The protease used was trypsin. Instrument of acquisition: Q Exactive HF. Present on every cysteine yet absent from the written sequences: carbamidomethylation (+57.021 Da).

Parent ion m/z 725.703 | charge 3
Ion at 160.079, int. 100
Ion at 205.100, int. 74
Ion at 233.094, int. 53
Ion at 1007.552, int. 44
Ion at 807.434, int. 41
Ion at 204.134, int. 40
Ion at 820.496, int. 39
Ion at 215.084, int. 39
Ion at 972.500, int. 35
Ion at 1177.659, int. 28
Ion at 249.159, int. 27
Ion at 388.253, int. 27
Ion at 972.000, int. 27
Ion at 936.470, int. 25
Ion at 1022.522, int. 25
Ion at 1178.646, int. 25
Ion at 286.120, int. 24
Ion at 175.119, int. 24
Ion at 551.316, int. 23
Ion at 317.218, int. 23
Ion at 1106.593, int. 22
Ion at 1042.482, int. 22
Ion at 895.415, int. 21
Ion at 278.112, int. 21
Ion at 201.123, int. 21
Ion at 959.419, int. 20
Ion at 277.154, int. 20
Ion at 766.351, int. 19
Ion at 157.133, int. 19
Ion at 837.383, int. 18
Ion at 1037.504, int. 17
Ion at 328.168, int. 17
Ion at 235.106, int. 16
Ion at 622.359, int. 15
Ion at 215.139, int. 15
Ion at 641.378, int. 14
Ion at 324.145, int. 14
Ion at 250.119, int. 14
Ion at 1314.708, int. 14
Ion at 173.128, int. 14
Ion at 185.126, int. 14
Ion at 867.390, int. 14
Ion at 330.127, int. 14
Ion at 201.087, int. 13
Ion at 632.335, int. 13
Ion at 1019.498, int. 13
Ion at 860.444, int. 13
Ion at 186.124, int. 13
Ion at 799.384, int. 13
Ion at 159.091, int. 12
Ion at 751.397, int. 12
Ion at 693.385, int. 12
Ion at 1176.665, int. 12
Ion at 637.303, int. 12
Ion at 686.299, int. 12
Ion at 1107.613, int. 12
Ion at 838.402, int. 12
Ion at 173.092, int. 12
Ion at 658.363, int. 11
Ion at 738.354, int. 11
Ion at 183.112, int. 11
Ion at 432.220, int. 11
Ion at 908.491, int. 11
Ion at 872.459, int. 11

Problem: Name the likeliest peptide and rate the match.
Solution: MTAEEIWHAVTVNAAYAIGK
Confidence: 99%

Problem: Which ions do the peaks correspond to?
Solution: 159.091 imm. W, 186.124 y2-18, 204.134 y2, 205.100 a2, 215.084 b2-18, 233.094 b2, 286.120 b3-18, 317.218 y3, 330.127 int(AEE), 388.253 y4, 551.316 y5, 622.359 y6, 693.385 y7, 807.434 y8, 936.470 y17^2, 972.000 y18^2, 972.500 y18^2+i, 1007.552 y10, 1022.522 y19^2, 1177.659 y12, 1314.708 y13

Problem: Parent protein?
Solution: Imidazolonepropionase (hutI, A0ABN3ZFY3), residues 348 to 367.

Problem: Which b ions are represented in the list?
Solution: b2.